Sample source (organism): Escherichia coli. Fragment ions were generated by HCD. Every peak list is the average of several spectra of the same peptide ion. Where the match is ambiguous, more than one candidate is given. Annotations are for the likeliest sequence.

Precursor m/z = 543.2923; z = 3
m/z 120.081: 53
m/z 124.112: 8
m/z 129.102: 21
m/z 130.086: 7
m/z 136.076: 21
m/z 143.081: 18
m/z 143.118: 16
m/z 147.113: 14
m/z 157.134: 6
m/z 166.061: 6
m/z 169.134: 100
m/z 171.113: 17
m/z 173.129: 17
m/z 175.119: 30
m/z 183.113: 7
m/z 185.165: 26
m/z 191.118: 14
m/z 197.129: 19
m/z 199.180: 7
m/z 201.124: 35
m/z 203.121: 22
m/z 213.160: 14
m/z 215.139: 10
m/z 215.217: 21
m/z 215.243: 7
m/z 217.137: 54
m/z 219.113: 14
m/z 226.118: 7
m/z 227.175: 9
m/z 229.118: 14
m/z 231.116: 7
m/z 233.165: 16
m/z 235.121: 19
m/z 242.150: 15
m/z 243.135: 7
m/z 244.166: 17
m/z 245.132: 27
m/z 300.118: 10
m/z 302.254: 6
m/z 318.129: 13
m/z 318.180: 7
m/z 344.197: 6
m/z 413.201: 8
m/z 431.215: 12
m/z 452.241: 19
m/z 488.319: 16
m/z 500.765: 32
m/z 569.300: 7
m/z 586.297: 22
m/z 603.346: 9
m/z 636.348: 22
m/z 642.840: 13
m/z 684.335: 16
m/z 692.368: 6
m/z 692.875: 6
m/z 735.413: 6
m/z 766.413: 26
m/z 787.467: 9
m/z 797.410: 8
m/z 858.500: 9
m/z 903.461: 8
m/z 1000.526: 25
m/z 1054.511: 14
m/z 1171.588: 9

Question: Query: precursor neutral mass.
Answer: Result 1626.855 Da; calc: (m/z − 1.00728) × 3.

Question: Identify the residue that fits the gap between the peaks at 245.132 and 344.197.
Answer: A gap of 99.065 fits valine (V), residue mass 99.068.

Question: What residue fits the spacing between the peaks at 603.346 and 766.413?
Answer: The gap is 163.067, which matches tyrosine (Y), residue mass 163.063.

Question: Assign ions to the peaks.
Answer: 175.119 y1, 488.319 y4, 603.346 y5, 766.413 y6, 903.461 y7, 452.241 y7++, 1000.526 y8, 500.765 y8++, 1171.588 y10, 586.297 y10++, 642.840 y11++, 692.368 y12++, 245.132 b2, 344.197 b3, 217.137 a2, 136.076 imm. Y, 692.875 y12++ isotope

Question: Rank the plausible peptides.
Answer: LMVIGNPHYN[Deamidated]SILR
Match probability: 99%
Not ruled out: none found

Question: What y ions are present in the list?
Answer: y1, y4, y5, y6, y7, y8, y10, y11 and y12.